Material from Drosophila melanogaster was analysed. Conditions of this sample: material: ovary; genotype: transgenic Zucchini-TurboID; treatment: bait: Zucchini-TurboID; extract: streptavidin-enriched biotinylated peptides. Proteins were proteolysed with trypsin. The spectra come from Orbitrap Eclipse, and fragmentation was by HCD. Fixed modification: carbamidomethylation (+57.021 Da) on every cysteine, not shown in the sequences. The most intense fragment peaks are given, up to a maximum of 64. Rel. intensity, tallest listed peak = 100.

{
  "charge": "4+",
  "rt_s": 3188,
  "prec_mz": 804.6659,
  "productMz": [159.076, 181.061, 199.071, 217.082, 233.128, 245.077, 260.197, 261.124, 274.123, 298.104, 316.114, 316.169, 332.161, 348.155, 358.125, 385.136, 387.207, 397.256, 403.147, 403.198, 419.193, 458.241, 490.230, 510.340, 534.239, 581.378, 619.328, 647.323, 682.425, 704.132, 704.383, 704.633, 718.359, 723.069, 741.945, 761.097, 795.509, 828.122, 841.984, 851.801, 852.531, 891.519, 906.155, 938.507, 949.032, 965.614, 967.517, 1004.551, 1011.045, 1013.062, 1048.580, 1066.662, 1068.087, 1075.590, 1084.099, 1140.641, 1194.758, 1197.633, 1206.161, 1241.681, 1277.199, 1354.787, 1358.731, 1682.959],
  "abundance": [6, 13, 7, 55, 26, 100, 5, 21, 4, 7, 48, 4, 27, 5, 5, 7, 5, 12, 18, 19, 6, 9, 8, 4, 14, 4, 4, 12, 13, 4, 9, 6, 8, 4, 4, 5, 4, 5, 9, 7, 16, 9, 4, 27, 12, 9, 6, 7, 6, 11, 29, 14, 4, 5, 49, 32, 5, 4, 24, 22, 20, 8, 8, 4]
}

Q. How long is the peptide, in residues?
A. 30 residues.

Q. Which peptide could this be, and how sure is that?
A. DEASPYAAMLAAQDVAEKCKTLGITALHIK, confident

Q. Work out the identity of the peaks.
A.
- y2+, 260.20
- y3+, 397.26
- y4+, 510.34
- y5+, 581.38
- y6+, 682.43
- y7+, 795.51
- y8+, 852.53
- y9+, 965.61
- y10+, 1066.66
- y11+, 1194.76
- y12+, 1354.79
- y13++, 741.95
- y15+, 1682.96
- y15++, 841.98
- y16++, 891.52
- y17++, 949.03
- y18++, 1013.06
- y19++, 1048.58
- y20++, 1084.10
- y20+++, 723.07
- y21++, 1140.64
- y22++, 1206.16
- y23++, 1241.68
- y23+++, 828.12
- y24++, 1277.20
- y24+++, 851.80
- y25++, 1358.73
- y25+++, 906.16
- y26+++, 938.51
- y27+++, 967.52
- b2+, 245.08
- b3+, 316.11
- b4+, 403.15
- y18-NH3++, 1004.55
- y20-NH3++, 1075.59
- b3-H2O+, 298.10
- b4-H2O+, 385.14
- a2+, 217.08
- internal-AS, 159.08
- internal-PY-CO, 233.13
- internal-PY, 261.12
- internal-AAM, 274.12
- internal-AML, 316.17
- internal-PYA, 332.16
- internal-SPY, 348.16
- internal-AAML, 387.21
- internal-PYAA, 403.20
- internal-ASPY, 419.19
- internal-PYAAM, 534.24
- internal-PYAAML, 647.32

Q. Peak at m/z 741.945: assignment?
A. m/z 741.945 is y13++: the last 13 residues (KCKTLGITALHIK), charge 2+.